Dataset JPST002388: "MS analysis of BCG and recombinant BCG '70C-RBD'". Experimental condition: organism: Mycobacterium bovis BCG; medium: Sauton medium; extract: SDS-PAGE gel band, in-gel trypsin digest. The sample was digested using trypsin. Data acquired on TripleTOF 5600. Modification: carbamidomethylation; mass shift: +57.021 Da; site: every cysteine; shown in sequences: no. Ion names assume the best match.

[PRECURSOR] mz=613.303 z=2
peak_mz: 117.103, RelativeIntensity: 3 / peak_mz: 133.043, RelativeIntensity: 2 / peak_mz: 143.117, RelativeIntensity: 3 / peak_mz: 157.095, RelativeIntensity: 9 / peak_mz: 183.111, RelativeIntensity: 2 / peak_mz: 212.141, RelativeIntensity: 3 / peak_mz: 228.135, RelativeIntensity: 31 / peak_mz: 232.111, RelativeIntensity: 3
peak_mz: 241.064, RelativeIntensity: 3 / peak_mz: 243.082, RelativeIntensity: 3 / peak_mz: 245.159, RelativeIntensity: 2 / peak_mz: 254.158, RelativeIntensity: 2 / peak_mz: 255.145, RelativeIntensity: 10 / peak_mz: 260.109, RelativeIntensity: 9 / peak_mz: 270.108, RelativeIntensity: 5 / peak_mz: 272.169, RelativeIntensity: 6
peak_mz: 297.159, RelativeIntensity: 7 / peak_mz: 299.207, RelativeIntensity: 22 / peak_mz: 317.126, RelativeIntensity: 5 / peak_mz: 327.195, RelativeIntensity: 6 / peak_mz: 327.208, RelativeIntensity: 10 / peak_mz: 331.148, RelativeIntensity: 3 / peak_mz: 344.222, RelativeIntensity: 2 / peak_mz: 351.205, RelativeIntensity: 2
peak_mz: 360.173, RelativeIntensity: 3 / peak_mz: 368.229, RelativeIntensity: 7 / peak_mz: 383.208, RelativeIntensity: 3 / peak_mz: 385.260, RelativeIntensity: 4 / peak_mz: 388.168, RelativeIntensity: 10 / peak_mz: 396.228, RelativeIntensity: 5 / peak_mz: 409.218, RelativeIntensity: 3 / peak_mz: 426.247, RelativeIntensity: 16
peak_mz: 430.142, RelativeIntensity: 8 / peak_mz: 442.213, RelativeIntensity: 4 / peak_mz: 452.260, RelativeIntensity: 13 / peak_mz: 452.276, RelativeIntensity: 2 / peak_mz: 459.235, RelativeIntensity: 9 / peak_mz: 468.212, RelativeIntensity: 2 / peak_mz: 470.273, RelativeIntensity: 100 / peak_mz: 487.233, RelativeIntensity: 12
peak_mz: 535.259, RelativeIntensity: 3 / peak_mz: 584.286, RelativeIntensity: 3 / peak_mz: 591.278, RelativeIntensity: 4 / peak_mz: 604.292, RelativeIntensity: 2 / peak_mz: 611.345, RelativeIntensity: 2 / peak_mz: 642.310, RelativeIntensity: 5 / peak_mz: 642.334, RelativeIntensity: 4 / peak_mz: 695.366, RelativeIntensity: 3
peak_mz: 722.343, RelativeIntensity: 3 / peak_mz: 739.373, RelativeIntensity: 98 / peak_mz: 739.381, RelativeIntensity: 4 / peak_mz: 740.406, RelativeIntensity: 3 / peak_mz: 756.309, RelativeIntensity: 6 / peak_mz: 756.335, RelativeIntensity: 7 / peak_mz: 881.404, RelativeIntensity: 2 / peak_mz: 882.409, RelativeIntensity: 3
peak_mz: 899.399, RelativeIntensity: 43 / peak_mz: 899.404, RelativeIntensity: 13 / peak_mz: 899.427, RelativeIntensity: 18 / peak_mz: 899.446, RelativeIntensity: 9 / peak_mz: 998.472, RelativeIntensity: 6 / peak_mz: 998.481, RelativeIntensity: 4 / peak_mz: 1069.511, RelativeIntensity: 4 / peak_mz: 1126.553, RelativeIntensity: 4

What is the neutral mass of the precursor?
Applying (m/z − 1.00728) × 2 yields 1224.591 Da.

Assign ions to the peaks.
272.17: y2+ +PR
470.27: y4+ +PT
739.37: y7+ +PGD
899.40: y8+ +C
998.47: y9+ +V
1069.51: y10+ +A
535.26: y10++
157.10: b2+ +VG
228.14: b3+ +A
487.23: b5+ +VC
584.29: b6+ +P
756.34: b8+ +GD
255.15: y2-NH3+
452.26: y4-H2O+
722.34: y7-NH3+
604.29: p-H2O++
232.11: int VC-CO
260.11: int VC
270.11: int PGD
388.17: int GAVC
430.14: int CPGD
468.21: int PGDPT
133.04: immonium C(cam)

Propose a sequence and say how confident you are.
VGAVCPGDPTPR
How sure: 99%
Also possible: none in contention